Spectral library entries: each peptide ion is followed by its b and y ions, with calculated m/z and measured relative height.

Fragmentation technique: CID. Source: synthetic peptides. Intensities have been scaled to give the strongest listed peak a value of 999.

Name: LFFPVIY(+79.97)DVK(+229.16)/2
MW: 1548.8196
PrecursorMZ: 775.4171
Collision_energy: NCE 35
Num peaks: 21
261.1598 20 b2
376.2757 170 y1
408.2282 20 b3
473.7460 60 y5++
475.3441 50 y2
505.2809 30 b4
523.2803 30 y6++
571.8066 999 y7++
590.3711 50 y3
604.3494 60 b5
645.3408 549 y8++
717.4334 100 b6
718.8751 80 y9++
833.4008 150 y4
946.4848 150 y5
960.4631 30 b7
1045.5532 20 y6
1075.4900 20 b8
1142.6060 160 y7
1174.5585 60 b9
1289.6744 10 y8

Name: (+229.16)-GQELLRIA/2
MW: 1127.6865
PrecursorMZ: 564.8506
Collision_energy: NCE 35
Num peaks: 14
203.1390 20 y2
287.1917 30 b1
357.7291 20 y6++
359.2401 30 y3
415.2502 50 b2
463.7847 999 b6++
472.3242 90 y4
520.3267 100 b7++
544.2928 340 b3
585.4083 200 y5
657.3769 330 b4
714.4509 40 y6
770.4610 190 b5
842.5094 40 y7

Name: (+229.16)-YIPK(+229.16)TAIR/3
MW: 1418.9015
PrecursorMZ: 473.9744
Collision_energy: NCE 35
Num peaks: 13
175.1190 160 y1
230.6475 90 y4++
288.2030 10 y2
359.2401 20 y3
393.2336 100 b1
457.8029 260 y6++
480.8178 170 b4++
506.3176 130 b2
514.3449 110 y7++
531.3416 220 b5++
566.8602 999 b6++
623.4022 579 b7++
914.5984 30 y6

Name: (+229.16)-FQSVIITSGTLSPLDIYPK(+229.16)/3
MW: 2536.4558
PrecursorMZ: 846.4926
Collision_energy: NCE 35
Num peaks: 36
375.2416 20 y4++
376.2757 290 y1
377.2386 80 b1
432.7551 10 y5++
473.3285 999 y2
489.2971 120 y6++
505.2972 50 b2
537.8235 260 y7++
592.3292 30 b3
636.3918 899 y3
637.8815 230 y9++
691.3976 140 b4
716.9161 80 y11++
749.4759 140 y4
760.4321 110 y12++
804.4817 270 b5
810.9559 200 y13++
864.5028 110 y5
867.4980 30 y14++
917.5658 390 b6
924.0400 30 y15++
973.5742 30 y16++
977.5869 50 y6
1017.0902 80 y17++
1018.6135 150 b7
1074.6396 609 y7
1081.1195 60 y18++
1105.6455 120 b8
1161.6716 320 y8
1162.6670 230 b9
1263.7146 60 b10
1274.7557 20 y9
1375.8035 40 y10
1376.7987 290 b11
1463.8307 230 b12
1560.8834 10 b13

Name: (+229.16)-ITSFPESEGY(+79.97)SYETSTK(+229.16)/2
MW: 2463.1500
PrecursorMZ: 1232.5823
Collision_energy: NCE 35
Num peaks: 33
343.2543 30 b1
376.2757 340 y1
444.3019 170 b2
477.3234 110 y2
531.3340 370 b3
564.3555 170 y3
644.2890 10 y8++
665.4031 300 y4
672.7997 10 y9++
678.4024 809 b4
775.4551 30 b5
794.4457 160 y5
845.3583 100 y12++
893.8847 120 y13++
904.4977 460 b6
957.5090 150 y6
967.4189 30 y14++
991.5298 140 b7
1044.5410 270 y7
1061.4587 20 y16++
1120.5724 490 b8
1177.5939 100 b9
1287.5707 50 y8
1344.5922 500 y9
1420.6235 110 b10
1507.6555 30 b11
1560.6669 410 y11
1670.7189 150 b12
1689.7094 160 y12
1786.7622 999 y13
1799.7615 180 b13
1933.8306 150 y14
1987.8412 20 b15